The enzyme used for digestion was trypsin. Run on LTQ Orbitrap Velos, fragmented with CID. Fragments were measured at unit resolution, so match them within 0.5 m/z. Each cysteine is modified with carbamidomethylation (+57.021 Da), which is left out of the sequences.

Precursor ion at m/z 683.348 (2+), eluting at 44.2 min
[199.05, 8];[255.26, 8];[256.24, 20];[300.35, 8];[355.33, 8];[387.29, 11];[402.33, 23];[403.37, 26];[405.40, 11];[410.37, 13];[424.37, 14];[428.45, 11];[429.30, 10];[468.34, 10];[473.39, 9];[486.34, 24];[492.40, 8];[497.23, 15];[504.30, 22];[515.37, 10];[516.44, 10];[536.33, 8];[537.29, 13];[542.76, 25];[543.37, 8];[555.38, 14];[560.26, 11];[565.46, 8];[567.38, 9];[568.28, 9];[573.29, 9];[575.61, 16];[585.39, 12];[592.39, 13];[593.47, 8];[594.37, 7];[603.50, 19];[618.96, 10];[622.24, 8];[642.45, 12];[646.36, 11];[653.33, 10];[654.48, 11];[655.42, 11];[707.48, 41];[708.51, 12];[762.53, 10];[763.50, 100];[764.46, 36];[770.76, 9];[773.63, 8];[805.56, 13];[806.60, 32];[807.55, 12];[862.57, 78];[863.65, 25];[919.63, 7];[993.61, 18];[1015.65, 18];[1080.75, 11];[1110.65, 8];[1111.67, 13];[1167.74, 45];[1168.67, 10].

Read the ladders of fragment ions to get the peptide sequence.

The precursor is at m/z 683.348, its charge is 2+, and its neutral mass is 1364.681 Da.

Take water plus a proton (19.018) as the start and read the y series from the C-terminus:
y ion 256.24: +237.22 = residues not identified by this step
y ion 403.37: +147.13 = F
y ion 516.44: +113.07 = L/I
y ion 763.50: +247.06 = a gap that may be C(+57.02) + S (this step gives no order)
y ion 862.57: +99.07 = V
y ion 993.61: +131.04 = M
y ion 1080.75: +87.14 = S
y ion 1167.74: +86.99 = S
MH+ exceeds the last y ion by 197.95, corresponding to a gap that may be P + T, or V + V (this step gives no order)

b-ion series, N-terminus onward, starting at 1.007 (a proton):
b ion 504.30: +503.29 = residues not identified by this step
b ion 603.50: +99.20 = V
b ion 1110.65: +507.15 = residues not identified by this step
Taking water and the last b ion from MH+ leaves 237.03 = residues not identified by this step

Putting the steps together: [197.95 Da]SSMV[247.06 Da]LF[237.22 Da]. This is not a full sequence. L = Leu or Ile.

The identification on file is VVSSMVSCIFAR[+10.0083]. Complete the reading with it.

- VV: calculated 198.137, observed 197.95
- SC[+57.0215]: calculated 247.063, observed 247.06
- AR[+10.0083]: calculated 237.146, observed 237.22
The whole peptide comes to 1364.682 Da, against 1364.681 measured.

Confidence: confident
Peak assignments:
ion	m/z
y2	256.24
b4-H2O	355.33
y3	403.37
b5-H2O	486.34
b5	504.30
y4	516.44
b6-H2O	585.39
b6	603.50
y6	763.50
y6 M+1	764.46
y7	862.57
y7 M+1	863.65
y8	993.61
y9	1080.75
b10	1110.65
y10	1167.74
y10 M+1	1168.67